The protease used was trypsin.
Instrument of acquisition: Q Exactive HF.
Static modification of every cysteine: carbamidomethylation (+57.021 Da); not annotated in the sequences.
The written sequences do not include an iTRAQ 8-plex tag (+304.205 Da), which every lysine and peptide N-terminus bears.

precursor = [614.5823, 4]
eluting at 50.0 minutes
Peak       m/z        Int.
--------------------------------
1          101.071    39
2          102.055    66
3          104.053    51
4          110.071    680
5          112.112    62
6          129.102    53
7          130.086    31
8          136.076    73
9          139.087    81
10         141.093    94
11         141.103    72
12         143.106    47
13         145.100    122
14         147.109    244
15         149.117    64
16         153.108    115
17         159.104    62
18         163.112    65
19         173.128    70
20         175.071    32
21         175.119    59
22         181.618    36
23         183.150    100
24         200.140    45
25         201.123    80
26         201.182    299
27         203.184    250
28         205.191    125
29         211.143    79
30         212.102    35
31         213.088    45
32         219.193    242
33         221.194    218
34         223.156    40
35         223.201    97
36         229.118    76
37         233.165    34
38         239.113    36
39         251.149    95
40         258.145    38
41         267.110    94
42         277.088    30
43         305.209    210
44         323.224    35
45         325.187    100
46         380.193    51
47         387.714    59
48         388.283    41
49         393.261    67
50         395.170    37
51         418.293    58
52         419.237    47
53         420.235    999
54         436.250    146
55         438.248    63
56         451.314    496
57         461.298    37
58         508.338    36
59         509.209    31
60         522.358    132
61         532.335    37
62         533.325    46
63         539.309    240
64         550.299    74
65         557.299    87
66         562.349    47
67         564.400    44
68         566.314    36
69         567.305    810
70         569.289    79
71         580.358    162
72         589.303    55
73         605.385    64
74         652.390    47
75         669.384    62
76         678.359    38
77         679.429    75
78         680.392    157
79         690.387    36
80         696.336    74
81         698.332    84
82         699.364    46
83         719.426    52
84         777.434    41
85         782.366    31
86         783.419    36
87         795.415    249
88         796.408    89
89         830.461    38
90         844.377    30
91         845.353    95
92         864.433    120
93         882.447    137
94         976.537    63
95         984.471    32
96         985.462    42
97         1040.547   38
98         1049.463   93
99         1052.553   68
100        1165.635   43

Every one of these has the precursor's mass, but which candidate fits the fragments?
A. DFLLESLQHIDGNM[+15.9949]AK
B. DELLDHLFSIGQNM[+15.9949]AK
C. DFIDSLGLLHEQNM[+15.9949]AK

C: DFIDSLGLLHEQNM[+15.9949]AK. Matched ions (b and y): 7 for A, 5 for B and 13 for C.

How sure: 99%
Ion assignments: 451.314 = y1, 522.358 = y2, 669.384 = y3, 783.419 = y4, 1040.547 = y6, 589.303 = y7(2+), 420.235 = b1, 567.305 = b2, 680.392 = b3, 795.415 = b4, 882.447 = b5, 1052.553 = b7, 1165.635 = b8, 976.537 = y6-CH4SO, 557.299 = y7-CH4SO(2+), 864.433 = b5-H2O, 539.309 = a2, 652.390 = a3, 173.128 = int. SL-CO, 201.123 = int. SL, 223.156 = int. LH-CO, 229.118 = int. ID, 239.113 = int. HE-CO, 251.149 = int. LH, 258.145 = int. SLG, 267.110 = int. HE, 380.193 = int. LHE, 509.209 = int. HEQN, 101.071 = imm. Q, 102.055 = imm. E, 104.053 = imm. M, 110.071 = imm. H, 305.209 = intact tag